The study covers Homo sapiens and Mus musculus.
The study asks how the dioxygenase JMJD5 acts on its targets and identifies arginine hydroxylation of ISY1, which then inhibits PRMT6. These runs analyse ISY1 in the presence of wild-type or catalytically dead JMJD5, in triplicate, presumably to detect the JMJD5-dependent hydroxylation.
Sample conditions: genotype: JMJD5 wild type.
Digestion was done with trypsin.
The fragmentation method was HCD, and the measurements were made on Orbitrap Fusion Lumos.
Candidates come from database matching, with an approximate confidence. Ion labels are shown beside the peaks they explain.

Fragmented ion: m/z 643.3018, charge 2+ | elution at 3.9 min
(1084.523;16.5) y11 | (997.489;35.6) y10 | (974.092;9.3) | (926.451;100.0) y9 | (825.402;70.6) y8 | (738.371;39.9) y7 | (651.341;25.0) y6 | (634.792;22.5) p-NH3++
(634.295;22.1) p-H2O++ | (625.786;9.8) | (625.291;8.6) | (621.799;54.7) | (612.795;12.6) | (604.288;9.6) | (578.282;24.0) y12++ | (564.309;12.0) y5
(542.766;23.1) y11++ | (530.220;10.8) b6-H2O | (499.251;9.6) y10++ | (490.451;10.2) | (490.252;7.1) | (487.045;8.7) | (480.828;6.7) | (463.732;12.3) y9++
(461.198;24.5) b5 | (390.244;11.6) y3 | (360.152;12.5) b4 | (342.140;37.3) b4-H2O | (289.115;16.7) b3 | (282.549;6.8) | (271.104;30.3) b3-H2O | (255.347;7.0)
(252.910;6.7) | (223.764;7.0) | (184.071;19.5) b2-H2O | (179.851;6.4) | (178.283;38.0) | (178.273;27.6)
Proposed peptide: (+43.01)-SASATSSSSSSRK
Chance of being right: 0.90
Close rivals: none close
Molecular formula: C47H84N18O24; Share of listed intensity explained: 71%; Cleavages seen: 9 of 12